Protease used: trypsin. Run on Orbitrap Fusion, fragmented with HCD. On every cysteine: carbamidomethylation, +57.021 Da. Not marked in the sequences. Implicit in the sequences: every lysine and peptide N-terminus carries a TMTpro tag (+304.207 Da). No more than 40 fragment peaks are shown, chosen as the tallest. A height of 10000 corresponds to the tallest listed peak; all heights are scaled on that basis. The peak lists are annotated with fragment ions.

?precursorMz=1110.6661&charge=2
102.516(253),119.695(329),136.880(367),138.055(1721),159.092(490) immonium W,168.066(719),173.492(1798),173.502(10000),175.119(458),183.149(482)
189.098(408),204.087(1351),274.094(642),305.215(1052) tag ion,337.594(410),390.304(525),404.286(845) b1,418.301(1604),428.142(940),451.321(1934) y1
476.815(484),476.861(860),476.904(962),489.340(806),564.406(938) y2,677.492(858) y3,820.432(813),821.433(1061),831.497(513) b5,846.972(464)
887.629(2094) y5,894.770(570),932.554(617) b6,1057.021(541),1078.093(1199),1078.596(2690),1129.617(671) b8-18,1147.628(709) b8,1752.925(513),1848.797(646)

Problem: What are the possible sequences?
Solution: VAQLDTSQWPLLLK (99%)

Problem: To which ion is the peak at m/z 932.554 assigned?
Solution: The peak at m/z 932.554 is the ion b6, which here means the first 6 residues (VAQLDT), charge 1+.